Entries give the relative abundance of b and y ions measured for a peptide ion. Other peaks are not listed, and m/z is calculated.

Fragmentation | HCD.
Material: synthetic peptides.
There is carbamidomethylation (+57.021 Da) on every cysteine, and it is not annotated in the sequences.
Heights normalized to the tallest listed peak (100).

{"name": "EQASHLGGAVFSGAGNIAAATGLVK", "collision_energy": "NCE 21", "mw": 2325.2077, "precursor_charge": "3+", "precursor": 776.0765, "peak_list": {"1376.753": [2, "y(15)"], "1369.650": [2, "b(15)"], "1312.628": [2, "b(14)"], "1241.591": [2, "b(13)"], "1229.685": [6, "y(14)"], "1184.569": [4, "b(12)"], "1142.653": [9, "y(13)"], "1097.537": [8, "b(11)"], "1090.558": [2, "b(24)++"], "1085.631": [5, "y(12)"], "1041.024": [2, "b(23)++"], "1035.061": [2, "y(23)++"], "1014.594": [26, "y(11)"], "984.482": [1, "b(22)++"], "957.573": [12, "y(10)"], "955.971": [3, "b(21)++"], "950.469": [19, "b(10)"], "905.448": [3, "b(20)++"], "869.929": [5, "b(19)++"], "851.401": [5, "b(9)"], "843.530": [15, "y(9)"], "834.410": [12, "b(18)++"], "798.892": [66, "b(17)++"], "742.350": [31, "b(16)++"], "738.414": [2, "y(16)++"], "730.446": [100, "y(8)"], "723.342": [1, "b(7)"], "688.880": [13, "y(15)++"], "685.328": [12, "b(15)++"], "666.321": [2, "b(6)"], "659.409": [31, "y(7)"], "656.818": [20, "b(14)++"], "621.299": [11, "b(13)++"], "615.346": [10, "y(14)++"], "592.788": [11, "b(12)++"], "588.372": [15, "y(6)"], "571.830": [6, "y(13)++"], "549.272": [11, "b(11)++"], "543.319": [2, "y(12)++"], "517.334": [11, "y(5)"], "507.801": [1, "y(11)++"], "479.290": [2, "y(10)++"], "475.738": [9, "b(10)++"], "426.204": [3, "b(9)++"], "422.269": [1, "y(9)++"], "416.287": [9, "y(4)"], "359.265": [2, "y(3)"], "258.108": [2, "b(2)"], "246.181": [6, "y(2)"], "147.113": [7, "y(1)"]}}

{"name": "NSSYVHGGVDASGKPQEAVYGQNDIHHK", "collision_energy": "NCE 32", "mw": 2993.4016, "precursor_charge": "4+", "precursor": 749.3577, "peak_list": {"1635.787": [11, "y(14)"], "1359.629": [11, "b(14)"], "1281.633": [11, "y(11)"], "1231.534": [26, "b(13)"], "1231.054": [11, "b(24)++"], "1210.596": [16, "y(10)"], "1174.512": [16, "b(12)"], "1154.059": [21, "y(22)++"], "1116.519": [11, "b(22)++"], "1111.528": [74, "y(9)"], "1087.480": [21, "b(11)"], "1047.504": [16, "y(19)++"], "1016.443": [26, "b(10)"], "989.990": [11, "y(18)++"], "960.794": [11, "y(27)+++"], "954.472": [16, "y(17)++"], "948.465": [100, "y(8)"], "942.448": [42, "b(19)++"], "931.783": [21, "y(26)+++"], "910.956": [16, "y(16)++"], "901.416": [16, "b(9)"], "892.914": [42, "b(18)++"], "891.443": [26, "y(7)"], "857.395": [21, "b(17)++"], "848.418": [21, "y(24)+++"], "818.397": [89, "y(14)++"], "815.395": [79, "y(23)+++"], "802.348": [16, "b(8)"], "792.874": [11, "b(16)++"], "769.871": [5, "y(13)++"], "763.385": [47, "y(6)"], "705.842": [11, "y(12)++"], "688.305": [26, "b(6)"], "680.318": [5, "b(14)++"], "660.329": [21, "y(18)+++"], "649.342": [21, "y(5)"], "605.802": [11, "y(10)++"], "595.611": [5, "b(18)+++"], "556.268": [47, "y(9)++"], "551.246": [5, "b(5)"], "545.934": [16, "y(14)+++"], "544.244": [11, "b(11)++"], "534.315": [32, "y(4)"], "508.725": [5, "b(10)++"], "474.736": [26, "y(8)++"], "452.178": [11, "b(4)"], "421.231": [42, "y(3)"], "289.114": [5, "b(3)"], "284.172": [58, "y(2)"], "202.082": [58, "b(2)"], "147.113": [21, "y(1)"]}}

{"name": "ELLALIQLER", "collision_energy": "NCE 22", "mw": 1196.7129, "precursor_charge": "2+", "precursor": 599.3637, "peak_list": {"1023.608": [1, "b(9)"], "955.594": [33, "y(8)"], "894.566": [4, "b(8)"], "842.509": [59, "y(7)"], "781.482": [4, "b(7)"], "771.472": [65, "y(6)"], "658.388": [100, "y(5)"], "653.423": [10, "b(6)"], "545.304": [67, "y(4)"], "540.339": [29, "b(5)"], "534.842": [3, "y(9)++"], "478.300": [31, "y(8)++"], "427.255": [31, "b(4)"], "421.758": [7, "y(7)++"], "417.246": [19, "y(3)"], "386.240": [5, "y(6)++"], "356.218": [29, "b(3)"], "329.698": [1, "y(5)++"], "304.162": [17, "y(2)"], "243.134": [56, "b(2)"], "175.119": [9, "y(1)"]}}

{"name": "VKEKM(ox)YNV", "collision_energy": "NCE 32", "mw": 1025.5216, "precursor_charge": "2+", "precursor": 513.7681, "peak_list": {"927.460": [26, "y(7)"], "909.450": [17, "b(7)"], "799.365": [64, "y(6)"], "795.407": [21, "b(6)"], "670.323": [16, "y(5)"], "632.344": [12, "b(5)"], "542.228": [5, "y(4)"], "464.234": [100, "y(7)++"], "455.229": [31, "b(7)++"], "398.207": [9, "b(6)++"], "395.193": [6, "y(3)"], "357.213": [16, "b(3)"], "232.129": [20, "y(2)"], "228.171": [31, "b(2)"], "118.086": [15, "y(1)"]}}

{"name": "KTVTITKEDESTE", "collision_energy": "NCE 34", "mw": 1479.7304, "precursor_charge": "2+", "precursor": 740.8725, "peak_list": {"1352.643": [12, "y(12)"], "1251.595": [24, "y(11)"], "1232.637": [12, "b(11)"], "1152.527": [38, "y(10)"], "1145.605": [15, "b(10)"], "1051.479": [21, "y(9)"], "1016.562": [12, "b(9)"], "938.395": [56, "y(8)"], "901.535": [6, "b(8)"], "837.347": [32, "y(7)"], "772.493": [9, "b(7)"], "709.252": [3, "y(6)"], "667.346": [15, "b(12)++"], "644.398": [24, "b(6)"], "616.822": [12, "b(11)++"], "543.350": [50, "b(5)"], "508.785": [12, "b(9)++"], "451.271": [3, "b(8)++"], "430.266": [24, "b(4)"], "336.140": [15, "y(3)"], "329.218": [41, "b(3)"], "249.108": [100, "y(2)"], "230.150": [85, "b(2)"], "148.060": [62, "y(1)"]}}

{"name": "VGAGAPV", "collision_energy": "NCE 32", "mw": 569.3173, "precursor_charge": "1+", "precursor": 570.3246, "peak_list": {"471.256": [1, "y(6)"], "453.246": [1, "b(6)"], "356.193": [17, "b(5)"], "286.176": [4, "y(3)"], "285.156": [7, "b(4)"], "228.134": [2, "b(3)"], "215.139": [100, "y(2)"], "157.097": [1, "b(2)"]}}